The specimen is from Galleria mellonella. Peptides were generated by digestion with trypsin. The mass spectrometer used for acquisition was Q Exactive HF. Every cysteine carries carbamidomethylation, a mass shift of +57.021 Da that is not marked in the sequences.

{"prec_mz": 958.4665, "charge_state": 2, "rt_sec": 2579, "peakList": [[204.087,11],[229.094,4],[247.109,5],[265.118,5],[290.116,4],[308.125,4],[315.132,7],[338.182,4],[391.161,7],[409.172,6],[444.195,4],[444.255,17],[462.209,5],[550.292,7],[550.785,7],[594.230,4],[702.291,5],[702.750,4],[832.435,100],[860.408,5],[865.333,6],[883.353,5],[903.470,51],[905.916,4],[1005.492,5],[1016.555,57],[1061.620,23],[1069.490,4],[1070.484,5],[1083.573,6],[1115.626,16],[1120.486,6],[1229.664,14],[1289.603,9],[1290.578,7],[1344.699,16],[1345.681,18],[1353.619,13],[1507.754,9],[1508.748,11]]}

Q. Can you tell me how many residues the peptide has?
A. Residue count: 17.

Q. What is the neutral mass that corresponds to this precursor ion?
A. Neutral mass: 1914.918 Da; formula: (m/z − 1.00728) × 2.

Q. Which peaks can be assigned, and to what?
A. 247.109 YT-18 internal | 265.118 YT internal | 290.116 b3-18 | 308.125 b3 | 391.161 b4-18 | 409.172 b4 | 444.255 y4 | 832.435 y7 | 883.353 b8-17 | 903.470 y8 | 1016.555 y9 | 1115.626 y10 | 1229.664 y11 | 1344.699 y12 | 1507.754 y13 | 1508.748 y13+i

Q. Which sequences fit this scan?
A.
1. GSYTYDNVLAPQYPTAR (prob. 99%)

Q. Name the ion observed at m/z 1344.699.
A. At m/z 1344.699: y12, corresponding to the last 12 residues (DNVLAPQYPTAR), charge 1+.

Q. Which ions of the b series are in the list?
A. b3 and b4.

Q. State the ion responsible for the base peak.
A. mz=832.435; ion=y7; description=the last 7 residues (PQYPTAR), charge 1+